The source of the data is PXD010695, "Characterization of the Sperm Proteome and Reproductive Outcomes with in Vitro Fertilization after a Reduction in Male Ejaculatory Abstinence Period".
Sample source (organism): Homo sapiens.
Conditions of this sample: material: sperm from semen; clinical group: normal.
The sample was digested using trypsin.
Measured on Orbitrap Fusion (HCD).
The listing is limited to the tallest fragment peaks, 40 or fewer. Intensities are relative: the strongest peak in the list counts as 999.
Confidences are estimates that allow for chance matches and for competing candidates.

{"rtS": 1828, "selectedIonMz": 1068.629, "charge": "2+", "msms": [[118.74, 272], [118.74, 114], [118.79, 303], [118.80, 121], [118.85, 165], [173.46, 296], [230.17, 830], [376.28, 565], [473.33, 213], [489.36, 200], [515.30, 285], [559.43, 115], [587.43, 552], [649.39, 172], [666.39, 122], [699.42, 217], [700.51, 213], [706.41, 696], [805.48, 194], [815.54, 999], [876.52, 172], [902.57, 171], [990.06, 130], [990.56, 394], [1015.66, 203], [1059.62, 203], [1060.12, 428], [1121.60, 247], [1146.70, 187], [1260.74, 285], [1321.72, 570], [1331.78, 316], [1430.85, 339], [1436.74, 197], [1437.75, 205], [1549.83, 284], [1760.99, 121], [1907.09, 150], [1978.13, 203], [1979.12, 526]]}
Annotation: y(1) 376.28; y(2) 489.36; y(3) 649.39; y(4) 706.41; y(5) 805.48; y(6) 876.52; y(7) 990.56; y(8) 1121.60; y(10) 1321.72; y(11) 1436.74; y(12) 1549.83; b(1) 587.43; b(2) 700.51; b(3) 815.54; b(4) 902.57; b(5) 1015.66; b(6) 1146.70; b(7) 1260.74; b(8) 1331.78; b(8)^2+ 666.39; b(9) 1430.85; b(12) 1760.99; a(1) 559.43; prec-18^2+ 1059.62; prec-17^2+ 1060.12; whole tag 230.17; y(11) isotope 1437.75
Candidate peptides:
1. [+229.1629]-K[+229.1629]IDSLMNAVGC[+57.0215]LK[+229.1629] (secure)
Calculated monoisotopic mass: 2135.2415 Da
Share of listed intensity explained: 75%
Source protein: Outer dense fiber protein 2 (ODF2, Q5BJF6)
Protein positions: 126-138
Neutral mass: 2135.243 Da